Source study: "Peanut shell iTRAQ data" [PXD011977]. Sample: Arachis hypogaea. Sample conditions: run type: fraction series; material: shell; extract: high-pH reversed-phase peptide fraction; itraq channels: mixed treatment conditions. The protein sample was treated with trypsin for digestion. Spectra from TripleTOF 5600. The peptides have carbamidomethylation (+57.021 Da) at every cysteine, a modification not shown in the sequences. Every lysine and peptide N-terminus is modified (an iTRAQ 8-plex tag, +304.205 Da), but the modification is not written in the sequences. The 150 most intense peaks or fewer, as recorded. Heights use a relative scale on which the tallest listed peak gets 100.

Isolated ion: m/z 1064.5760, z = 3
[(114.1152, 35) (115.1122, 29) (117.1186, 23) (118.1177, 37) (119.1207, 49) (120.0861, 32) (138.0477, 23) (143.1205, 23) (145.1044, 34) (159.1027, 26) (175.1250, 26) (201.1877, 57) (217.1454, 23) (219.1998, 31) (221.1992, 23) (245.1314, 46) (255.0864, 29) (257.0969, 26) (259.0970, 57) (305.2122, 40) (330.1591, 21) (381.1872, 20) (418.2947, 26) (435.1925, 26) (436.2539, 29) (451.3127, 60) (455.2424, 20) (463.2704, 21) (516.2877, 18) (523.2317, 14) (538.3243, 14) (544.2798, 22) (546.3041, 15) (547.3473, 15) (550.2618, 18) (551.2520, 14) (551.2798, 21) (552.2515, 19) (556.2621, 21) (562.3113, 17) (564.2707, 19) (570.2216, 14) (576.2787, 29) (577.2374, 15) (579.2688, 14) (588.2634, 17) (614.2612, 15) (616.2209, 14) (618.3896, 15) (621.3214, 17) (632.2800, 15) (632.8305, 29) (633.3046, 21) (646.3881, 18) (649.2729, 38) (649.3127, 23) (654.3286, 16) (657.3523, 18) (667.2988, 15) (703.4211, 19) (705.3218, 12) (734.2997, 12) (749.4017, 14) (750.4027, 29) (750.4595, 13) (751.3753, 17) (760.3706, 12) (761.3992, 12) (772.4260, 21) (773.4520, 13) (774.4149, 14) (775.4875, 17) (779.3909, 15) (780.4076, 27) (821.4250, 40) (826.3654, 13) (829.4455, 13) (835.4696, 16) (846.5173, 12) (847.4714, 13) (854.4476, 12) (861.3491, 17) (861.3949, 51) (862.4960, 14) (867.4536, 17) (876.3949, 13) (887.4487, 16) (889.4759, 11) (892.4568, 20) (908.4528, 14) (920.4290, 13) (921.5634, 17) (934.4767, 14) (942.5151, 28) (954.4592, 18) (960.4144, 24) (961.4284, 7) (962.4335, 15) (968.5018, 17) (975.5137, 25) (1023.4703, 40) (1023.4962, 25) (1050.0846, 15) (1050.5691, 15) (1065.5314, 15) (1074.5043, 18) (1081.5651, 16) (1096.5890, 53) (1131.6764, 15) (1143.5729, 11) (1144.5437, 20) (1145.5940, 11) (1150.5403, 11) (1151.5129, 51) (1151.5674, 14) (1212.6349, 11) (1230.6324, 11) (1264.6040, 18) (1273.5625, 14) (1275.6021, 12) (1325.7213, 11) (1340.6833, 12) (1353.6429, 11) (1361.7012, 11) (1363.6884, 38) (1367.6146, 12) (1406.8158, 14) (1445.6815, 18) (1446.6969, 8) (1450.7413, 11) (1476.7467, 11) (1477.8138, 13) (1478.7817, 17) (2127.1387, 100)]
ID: SAGTEASDQLVLVPFVEAIVPDVDMER
Match probability: 0.60
Labelled peaks: 1144.5437 = y10+; 760.3706 = y13++ +FVE; 750.4027 = b5+; 821.4250 = b6+ +A; 908.4528 = b7+ +S; 1023.4962 = b8+ +D; 1151.5674 = b9+ +Q; 1363.6884 = b11+ +LV; 632.2800 = y5-NH3+; 564.2707 = y10-NH3++; 751.3753 = y13-H2O++; 1212.6349 = y22-H2O++; 305.2122 = intact tag; 114.1152 = tag reporter; 115.1122 = tag reporter; 117.1186 = tag reporter; 118.1177 = tag reporter; 119.1207 = tag reporter